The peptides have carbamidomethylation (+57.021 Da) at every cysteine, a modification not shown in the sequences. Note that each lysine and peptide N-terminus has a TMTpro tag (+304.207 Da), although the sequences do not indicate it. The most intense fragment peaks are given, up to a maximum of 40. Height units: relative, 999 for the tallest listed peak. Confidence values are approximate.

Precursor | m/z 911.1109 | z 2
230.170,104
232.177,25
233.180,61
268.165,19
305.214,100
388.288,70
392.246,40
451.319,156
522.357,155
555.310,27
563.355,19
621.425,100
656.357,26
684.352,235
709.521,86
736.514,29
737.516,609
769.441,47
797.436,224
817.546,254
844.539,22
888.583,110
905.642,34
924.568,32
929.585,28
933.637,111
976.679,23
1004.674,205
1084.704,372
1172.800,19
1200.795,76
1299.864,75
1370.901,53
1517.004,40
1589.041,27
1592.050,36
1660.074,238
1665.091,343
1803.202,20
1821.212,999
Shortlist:
1) KPVAPVVAK - 99%
Modifications: only the fixed ones; Calculated mass: 1820.2069 Da; Mass error: +0.2 ppm; Matched intensity: 68%; Bond coverage: 6 of 8; Protein's organism: Python bivittatus; Residues the ladder does not order: P2-V3, P5-V6
Fragment ions: y1 = 451.319, y2 = 522.357, y3 = 621.425, y5 = 817.546, y6 = 888.583, y8 = 1084.704, b1 = 737.516, b3 = 933.637, b4 = 1004.674, b6 = 1200.795, b7 = 1299.864, b8 = 1370.901, a1 = 709.521, a3 = 905.642, a4 = 976.679, a6 = 1172.800, precursor = 1821.212, int PVA = 268.165, int PVAPVV = 563.355, whole tag = 305.214

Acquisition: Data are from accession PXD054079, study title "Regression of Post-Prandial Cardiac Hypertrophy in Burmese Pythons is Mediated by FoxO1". Sampled organism(s): Python bivittatus. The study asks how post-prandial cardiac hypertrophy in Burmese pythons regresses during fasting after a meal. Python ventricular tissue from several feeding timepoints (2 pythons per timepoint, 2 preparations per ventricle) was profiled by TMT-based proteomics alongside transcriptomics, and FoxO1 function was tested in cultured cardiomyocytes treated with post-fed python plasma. Sample details: material: heart ventricle tissue; mixed: pooled feeding timepoints (TMT multiplex). Protein cleavage by trypsin. The spectra were recorded on Q Exactive HF-X. Processing: isotope clusters collapsed and converted to charge 1; other peaks left as measured.